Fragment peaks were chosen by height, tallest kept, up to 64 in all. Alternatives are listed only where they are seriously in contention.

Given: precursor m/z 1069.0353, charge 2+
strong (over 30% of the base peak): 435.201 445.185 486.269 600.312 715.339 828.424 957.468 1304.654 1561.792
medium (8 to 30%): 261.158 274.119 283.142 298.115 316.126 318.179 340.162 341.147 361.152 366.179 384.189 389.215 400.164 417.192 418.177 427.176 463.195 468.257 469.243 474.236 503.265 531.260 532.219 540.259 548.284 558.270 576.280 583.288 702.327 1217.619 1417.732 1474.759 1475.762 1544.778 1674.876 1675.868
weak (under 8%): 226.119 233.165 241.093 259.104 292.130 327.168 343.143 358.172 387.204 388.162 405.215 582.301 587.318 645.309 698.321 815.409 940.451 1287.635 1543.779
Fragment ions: {"y2 +NK": 261.158, "y3 +G": 318.179, "y4 +A": 389.215, "y5 +P": 486.269, "y6 +N": 600.312, "y7 +D": 715.339, "y8 +L": 828.424, "y9 +E": 957.468, "y11 +FL": 1217.619, "y12 +S": 1304.654, "y13 +L": 1417.732, "y14 +G": 1474.759, "y15 +S": 1561.792, "y16 +I": 1674.876, "b4": 259.104, "b5 +G": 316.126, "b6 +F": 463.195, "b7 +I": 576.280, "y5-NH3": 469.243, "y6-NH3": 583.288, "y12-NH3": 1287.635, "y15-H2O": 1543.779, "y15-NH3": 1544.778, "b4-H2O": 241.093, "b5-H2O": 298.115, "b6-H2O": 445.185, "b7-H2O": 558.270, "b9-H2O": 702.327, "b10-H2O": 815.409, "a6": 435.201, "a7": 548.284, "internal PAG": 226.119, "internal SGF-H2O": 274.119, "internal NPA": 283.142, "internal SGF": 292.130, "internal NPAG": 340.162, "internal SGFI": 405.215, "y14+i": 1475.762, "y16+i": 1675.868}
Match: GGGSGFISGLSFLELDNPAGNK (99%)
Mods: none
Formula: C94H145N25O32
Mass error: +3.4 ppm
Protein: Complement component C7 (C7, A0A6J2E426)
Position in protein: 379-400
Neutral mass: 2136.056 Da
Order not fixed by the main ion series: G1-S4, F12-L13, N21-K22

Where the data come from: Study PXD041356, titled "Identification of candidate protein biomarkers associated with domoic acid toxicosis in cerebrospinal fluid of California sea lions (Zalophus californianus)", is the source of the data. Organism: Zalophus californianus. Sample details: material: cerebrospinal fluid; setting: stranded animals in rehabilitation, collected post-mortem. Proteins were proteolysed with trypsin. The data come from Orbitrap Fusion Lumos.